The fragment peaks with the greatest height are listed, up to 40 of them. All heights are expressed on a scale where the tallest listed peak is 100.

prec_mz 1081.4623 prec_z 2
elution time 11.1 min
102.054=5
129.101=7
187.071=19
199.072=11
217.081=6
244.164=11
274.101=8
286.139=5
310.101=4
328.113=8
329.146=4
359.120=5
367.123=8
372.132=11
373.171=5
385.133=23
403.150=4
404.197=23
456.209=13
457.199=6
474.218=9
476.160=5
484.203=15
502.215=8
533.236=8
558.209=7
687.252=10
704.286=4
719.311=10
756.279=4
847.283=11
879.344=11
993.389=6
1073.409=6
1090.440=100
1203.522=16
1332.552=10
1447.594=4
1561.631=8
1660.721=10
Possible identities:
* ESEGVVNDELPNC[Carbamidomethyl]WEC[Carbamidomethyl]PK (confidence 0.99)
Modifications: carbamidomethylation on C13 and carbamidomethylation on C16
Monoisotopic mass: 2160.9092 Da
Error: +0.4 ppm
Bonds covered: 14 of 17
Measured neutral mass: 2160.910 Da
Identified fragments: 244.164 -> y2 +PK, 404.197 -> y3 +C[Carbamidomethyl], 533.236 -> y4 +E, 719.311 -> y5 +W, 879.344 -> y6 +C[Carbamidomethyl], 993.389 -> y7 +N, 1090.440 -> y8 +P, 1203.522 -> y9 +L, 1332.552 -> y10 +E, 1447.594 -> y11 +D, 1561.631 -> y12 +N, 217.081 -> b2 +ES, 403.150 -> b4 +EG, 502.215 -> b5 +V, 129.101 -> y1-H2O, 1073.409 -> y8-NH3, 199.072 -> b2-H2O, 328.113 -> b3-H2O, 385.133 -> b4-H2O, 484.203 -> b5-H2O, 102.054 -> a1, 474.218 -> a5, 187.071 -> internal EG, 274.101 -> internal SEG, 286.139 -> internal EGV, 329.146 -> internal VND, 359.120 -> internal NDE, 372.132 -> internal PNC[Carbamidomethyl], 373.171 -> internal SEGV, 476.160 -> internal C[Carbamidomethyl]WE, 558.209 -> internal PNC[Carbamidomethyl]W, 687.252 -> internal PNC[Carbamidomethyl]WE, 847.283 -> internal PNC[Carbamidomethyl]WEC[Carbamidomethyl]

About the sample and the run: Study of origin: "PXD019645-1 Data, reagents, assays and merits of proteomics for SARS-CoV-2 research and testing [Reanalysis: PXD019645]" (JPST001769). Cleavage enzyme: trypsin. Run on Orbitrap Fusion Lumos.